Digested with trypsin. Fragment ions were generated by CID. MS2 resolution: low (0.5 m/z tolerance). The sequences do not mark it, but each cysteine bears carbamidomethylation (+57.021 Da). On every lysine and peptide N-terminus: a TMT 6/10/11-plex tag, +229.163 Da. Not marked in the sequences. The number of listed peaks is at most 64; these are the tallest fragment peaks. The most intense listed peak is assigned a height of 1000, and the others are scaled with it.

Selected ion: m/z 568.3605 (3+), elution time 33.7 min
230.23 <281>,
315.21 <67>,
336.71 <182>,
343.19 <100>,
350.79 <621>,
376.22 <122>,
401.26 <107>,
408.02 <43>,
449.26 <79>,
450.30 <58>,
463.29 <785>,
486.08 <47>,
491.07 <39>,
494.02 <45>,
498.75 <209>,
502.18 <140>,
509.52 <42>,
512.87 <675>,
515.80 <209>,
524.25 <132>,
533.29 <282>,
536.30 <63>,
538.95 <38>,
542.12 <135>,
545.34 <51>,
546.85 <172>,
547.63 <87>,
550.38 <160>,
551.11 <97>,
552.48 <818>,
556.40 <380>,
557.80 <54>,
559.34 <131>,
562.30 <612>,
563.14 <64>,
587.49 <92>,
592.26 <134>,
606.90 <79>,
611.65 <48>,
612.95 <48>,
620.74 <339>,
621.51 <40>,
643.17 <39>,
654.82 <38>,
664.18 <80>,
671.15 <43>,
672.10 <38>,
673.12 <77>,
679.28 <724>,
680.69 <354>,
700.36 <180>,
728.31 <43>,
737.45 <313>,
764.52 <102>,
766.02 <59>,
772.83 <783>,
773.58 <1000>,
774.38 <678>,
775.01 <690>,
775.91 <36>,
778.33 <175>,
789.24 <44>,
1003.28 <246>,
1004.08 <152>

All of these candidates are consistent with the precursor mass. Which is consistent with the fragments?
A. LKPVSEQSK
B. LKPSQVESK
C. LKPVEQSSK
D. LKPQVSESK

Choice D (LKPQVSESK).

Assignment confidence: very high
Peak assignments:
315.21  a1
343.19  b1
350.79  b2++
376.22  y1
463.29  y2 or b4++
502.18  y7++
512.87  b5++
556.40  b6++
562.30  parent-H2O+++
592.26  y3
620.74  b7++
664.18  b8++
679.28  y4
680.69  y8++
700.36  b2
778.33  y5
1003.28  y7